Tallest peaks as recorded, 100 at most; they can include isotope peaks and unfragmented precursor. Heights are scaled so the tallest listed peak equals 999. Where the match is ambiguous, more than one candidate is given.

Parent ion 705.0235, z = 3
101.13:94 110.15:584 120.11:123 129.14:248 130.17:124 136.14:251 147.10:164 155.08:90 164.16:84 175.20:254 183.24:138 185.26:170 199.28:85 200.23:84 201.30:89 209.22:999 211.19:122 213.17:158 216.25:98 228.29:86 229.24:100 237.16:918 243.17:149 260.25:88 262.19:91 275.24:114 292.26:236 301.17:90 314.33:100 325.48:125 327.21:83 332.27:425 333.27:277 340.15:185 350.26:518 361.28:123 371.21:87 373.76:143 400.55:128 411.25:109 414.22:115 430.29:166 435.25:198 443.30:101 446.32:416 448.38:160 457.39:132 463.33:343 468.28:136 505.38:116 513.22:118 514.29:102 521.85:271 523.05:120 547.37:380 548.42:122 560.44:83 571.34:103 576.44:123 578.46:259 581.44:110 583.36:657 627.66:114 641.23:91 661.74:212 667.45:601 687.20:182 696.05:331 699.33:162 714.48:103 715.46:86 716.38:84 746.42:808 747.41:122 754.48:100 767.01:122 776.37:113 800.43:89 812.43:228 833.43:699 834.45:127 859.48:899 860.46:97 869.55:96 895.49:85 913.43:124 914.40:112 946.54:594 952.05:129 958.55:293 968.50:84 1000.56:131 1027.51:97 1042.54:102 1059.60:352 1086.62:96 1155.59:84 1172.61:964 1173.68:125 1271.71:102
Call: IPGGQQC(cam)ATNQVLYHLASR
Estimated confidence: 0.99
Other possibilities: none
Mods: carbamidomethylation on C7; Chemical formula: C90H145N29O28S; Calculated monoisotopic mass: 2112.0535 Da; Mass error: -2.3 ppm; Bonds covered: 13 of 18; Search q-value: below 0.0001
Peak identities: 110.15 is immonium H, 136.14 is immonium Y, 175.20 is y1, 211.19 is b2, 262.19 is y2, 373.76 is y6++, 430.29 is y7++, 435.25 is b5-H2O, 446.32 is y4, 448.38 is b9-H2O++, 457.39 is b9++, 578.46 is b11++, 583.36 is y5, 667.45 is y18+++, 699.33 is parent-H2O+++, 746.42 is y6, 747.41 is y6 isotope, 767.01 is y13++, 812.43 is b8, 859.48 is y7, 860.46 is y7 isotope, 913.43 is b9, 952.05 is y17++, 958.55 is y8, 1000.56 is y18++, 1027.51 is b10, 1086.62 is y9, 1155.59 is b11

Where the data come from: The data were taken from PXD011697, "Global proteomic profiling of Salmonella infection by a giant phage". The sample: organism: Salmonella enterica serovar Typhimurium; material: cells; medium: M9CA medium with glucose. Digested with trypsin. The data come from Orbitrap Fusion Lumos. Fragment m/z values are accurate only to about 0.5.